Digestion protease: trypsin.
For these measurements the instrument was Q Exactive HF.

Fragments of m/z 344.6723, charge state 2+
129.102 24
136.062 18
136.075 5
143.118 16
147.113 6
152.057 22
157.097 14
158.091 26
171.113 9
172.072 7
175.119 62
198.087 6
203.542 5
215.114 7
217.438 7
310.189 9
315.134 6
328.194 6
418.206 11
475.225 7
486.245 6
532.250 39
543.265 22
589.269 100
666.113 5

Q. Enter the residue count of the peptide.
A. A total of 7 residues.

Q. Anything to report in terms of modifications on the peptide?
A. Nope.

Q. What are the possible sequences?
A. VGNADGR
P(correct): 95%
Alternatives: nothing close

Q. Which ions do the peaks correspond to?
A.
mz,ion
589.269,y(6)
175.119,y(1)
532.250,y(5)
158.091,y(1)-NH3
129.102,a(2)
157.097,b(2)
418.206,y(4)
172.072,internal-GN
215.114,y(2)-NH3

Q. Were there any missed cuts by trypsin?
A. It has none.

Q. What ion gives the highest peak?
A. The ion at m/z 589.269 is y(6), corresponding to the last 6 residues (GNADGR), charge 1+.

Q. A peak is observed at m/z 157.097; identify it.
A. It is b(2) at m/z 157.097: the first 2 residues (VG), charge 1+.